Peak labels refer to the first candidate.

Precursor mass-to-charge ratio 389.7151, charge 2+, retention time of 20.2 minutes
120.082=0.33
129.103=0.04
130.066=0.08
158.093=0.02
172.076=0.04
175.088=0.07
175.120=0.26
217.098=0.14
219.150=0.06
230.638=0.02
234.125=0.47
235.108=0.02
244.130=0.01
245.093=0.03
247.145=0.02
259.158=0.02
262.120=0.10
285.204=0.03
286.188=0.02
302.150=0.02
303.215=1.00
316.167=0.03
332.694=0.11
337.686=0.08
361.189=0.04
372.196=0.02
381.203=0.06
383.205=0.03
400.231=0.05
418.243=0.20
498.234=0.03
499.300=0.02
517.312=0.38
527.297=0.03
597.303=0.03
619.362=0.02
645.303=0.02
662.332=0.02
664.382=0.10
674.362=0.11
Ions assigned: {"175.120": "y_1 +R", "303.215": "y_2 +K", "418.243": "y_3 +D", "517.312": "y_4 +V", "259.158": "y_4 2+", "664.382": "y_5 +F", "332.694": "y_5 2+", "262.120": "b_2 +NF", "361.189": "b_3 +V", "158.093": "y_1-NH3", "285.204": "y_2-H2O", "286.188": "y_2-NH3", "400.231": "y_3-H2O", "499.300": "y_4-H2O", "245.093": "b_2-NH3", "234.125": "a_2", "381.203": "parent-NH3 2+", "219.150": "FV-CO internal", "244.130": "DK internal", "247.145": "FV internal", "120.082": "immonium F"}
Plausible peptides:
  NFVDKR, probability 0.98
Chemical formula: C34H55N11O10
Monoisotopic mass: 777.4133 Da
Mass error: +3.0 ppm
Explained intensity: 80%
Cleavages seen: 5 of 5
Protein: Protein-arginine deiminase type-3 (PADI3, Q9ULW8)
Position in protein: 132-137
Species: Homo sapiens
Measured neutral mass: 777.416 Da
Order not fixed by the main ion series: none

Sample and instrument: Taxonomy: Homo sapiens. Digestion protease: trypsin. Precursor fragmentation: HCD.